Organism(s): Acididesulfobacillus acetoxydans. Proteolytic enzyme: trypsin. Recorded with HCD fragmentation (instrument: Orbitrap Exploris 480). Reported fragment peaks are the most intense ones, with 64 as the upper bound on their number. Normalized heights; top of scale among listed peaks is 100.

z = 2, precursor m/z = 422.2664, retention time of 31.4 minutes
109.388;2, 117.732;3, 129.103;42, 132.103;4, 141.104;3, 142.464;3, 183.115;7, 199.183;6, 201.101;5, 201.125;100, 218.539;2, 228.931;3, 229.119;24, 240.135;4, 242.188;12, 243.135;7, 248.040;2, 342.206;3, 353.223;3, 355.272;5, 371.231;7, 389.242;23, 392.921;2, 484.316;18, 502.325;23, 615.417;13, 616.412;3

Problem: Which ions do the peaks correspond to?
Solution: y1 = 132.10, a2 = 201.13, b2 = 229.12, internal LK = 242.19, y2-18 = 243.14, b3 = 342.21, internal LLK = 355.27, y3-18 = 371.23, y3 = 389.24, y4-18 = 484.32, y4 = 502.33, y5 = 615.42

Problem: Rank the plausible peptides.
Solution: DLLLKEL
Certainty: near certain, 98%